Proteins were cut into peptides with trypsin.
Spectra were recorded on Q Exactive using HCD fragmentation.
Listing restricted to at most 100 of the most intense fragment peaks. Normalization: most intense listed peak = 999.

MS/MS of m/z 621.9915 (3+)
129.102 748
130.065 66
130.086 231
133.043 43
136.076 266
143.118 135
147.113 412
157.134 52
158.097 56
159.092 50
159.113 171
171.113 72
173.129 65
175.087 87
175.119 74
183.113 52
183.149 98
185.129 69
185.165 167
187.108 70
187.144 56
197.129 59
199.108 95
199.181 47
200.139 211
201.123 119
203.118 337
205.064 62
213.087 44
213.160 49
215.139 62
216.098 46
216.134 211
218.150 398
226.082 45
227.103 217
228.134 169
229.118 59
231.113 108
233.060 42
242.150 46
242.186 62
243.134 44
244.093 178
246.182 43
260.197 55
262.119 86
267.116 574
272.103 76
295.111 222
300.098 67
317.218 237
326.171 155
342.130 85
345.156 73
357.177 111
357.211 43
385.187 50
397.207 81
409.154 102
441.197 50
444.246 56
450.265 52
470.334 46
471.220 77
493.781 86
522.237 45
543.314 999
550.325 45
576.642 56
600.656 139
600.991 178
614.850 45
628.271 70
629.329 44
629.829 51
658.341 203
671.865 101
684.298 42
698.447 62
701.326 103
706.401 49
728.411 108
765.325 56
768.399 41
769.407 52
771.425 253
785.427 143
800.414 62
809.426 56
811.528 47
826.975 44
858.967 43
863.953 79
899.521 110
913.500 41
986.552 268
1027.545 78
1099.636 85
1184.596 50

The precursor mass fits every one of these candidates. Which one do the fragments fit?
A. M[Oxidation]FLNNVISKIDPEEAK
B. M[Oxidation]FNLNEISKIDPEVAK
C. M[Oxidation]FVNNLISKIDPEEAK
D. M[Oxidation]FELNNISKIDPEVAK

B fits best. Ion matches (b and y): 8 for A, 21 for B, 5 for C and 17 for D.

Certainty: 99%
Annotated peaks:
y5	543.314
y1-H2O	129.102
a2	267.116
y1	147.113
y2	218.150
y9	986.552
y7	771.425
y3	317.218
y1-NH3	130.086
b2	295.111
internal PE	227.103
y2-H2O	200.139
internal SK	216.134
y6	658.341
precursor-CH4SO+++ M+1	600.991
internal NE	244.093
y3++	159.113
internal NL	228.134
internal IDP	326.171
y14++	785.427
precursor-CH4SO+++	600.656
internal VA-CO	143.118
y2-NH3	201.123
internal LNE	357.177
y8	899.521
b2-CH4SO	231.113
y13++	728.411
b6-CH4SO	701.326
b3	409.154
y12++	671.865
internal PE-CO	199.108
internal FN	262.119
y9++	493.781
internal DPE	342.130
y10	1099.636
internal PEVA	397.207
internal NLNE	471.220
b3-CH4SO	345.156
internal VA	171.113
internal KI	242.186
internal EI-CO	215.139
internal ID	229.118
b6	765.325
internal SKID	444.246
y8++	450.265
internal DPEV	441.197
internal NE-CO	216.098
y10++	550.325
internal NE-H2O	226.082
b4	522.237
internal EI	243.134
internal DP	213.087
internal KID	357.211
y15++	858.967